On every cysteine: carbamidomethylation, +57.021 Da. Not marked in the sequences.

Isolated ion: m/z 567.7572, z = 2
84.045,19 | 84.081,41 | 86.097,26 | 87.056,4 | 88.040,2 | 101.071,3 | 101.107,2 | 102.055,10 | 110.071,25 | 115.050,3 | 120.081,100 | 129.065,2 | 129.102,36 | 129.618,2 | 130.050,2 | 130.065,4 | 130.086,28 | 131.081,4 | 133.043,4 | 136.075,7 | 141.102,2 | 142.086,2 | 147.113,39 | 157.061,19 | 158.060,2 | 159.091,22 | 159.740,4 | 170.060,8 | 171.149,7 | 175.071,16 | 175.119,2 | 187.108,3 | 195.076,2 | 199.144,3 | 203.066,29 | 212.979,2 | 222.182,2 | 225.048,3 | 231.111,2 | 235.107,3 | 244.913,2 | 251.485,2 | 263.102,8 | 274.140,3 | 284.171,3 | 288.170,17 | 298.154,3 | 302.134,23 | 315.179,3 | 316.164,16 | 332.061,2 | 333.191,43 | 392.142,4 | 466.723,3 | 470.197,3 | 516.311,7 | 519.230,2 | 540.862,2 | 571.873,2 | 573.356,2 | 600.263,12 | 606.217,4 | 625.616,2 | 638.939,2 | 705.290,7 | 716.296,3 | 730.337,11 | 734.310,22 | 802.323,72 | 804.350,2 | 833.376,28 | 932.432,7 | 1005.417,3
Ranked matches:
- SDVVYTDWK with a sodium ion in place of a proton (+21.982 Da); the site is not settled (90%)
From protein: Alpha-1-acid glycoprotein 1 (ORM1, P02763)
Measured neutral mass: 1133.500 Da
Peak annotations:
| m/z | ion |
|---|---|
| 84.081 | imm(K-NH3) |
| 88.040 | imm(D) |
| 101.107 | imm(K) |
| 129.102 | y1-H2O |
| 130.086 | y1-NH3 |
| 136.075 | imm(Y) |
| 147.113 | y1 |
| 159.091 | imm(W) |
| 171.149 | internal VV-CO |
| 175.071 | a2 |
| 199.144 | internal VV |
| 203.066 | b2 |
| 274.140 | a3 |
| 302.134 | b3 |
| 315.179 | y2-H2O |
| 316.164 | y2-NH3 |
| 333.191 | y2 |
| 466.723 | y7²⁺ |
| 470.197 | y3 |
| 716.296 | y5-H2O |
| 734.310 | y5 |
| 802.323 | b7 |
| 833.376 | y6 |

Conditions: Sample origin: Homo sapiens. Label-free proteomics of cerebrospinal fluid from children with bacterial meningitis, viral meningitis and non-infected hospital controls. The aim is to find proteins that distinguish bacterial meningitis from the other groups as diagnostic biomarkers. The sample: material: cerebrospinal fluid. Protease used: trypsin. Acquisition was done on Q Exactive. Fragment m/z values are singly charged equivalents where a charge could be assigned, and as recorded otherwise.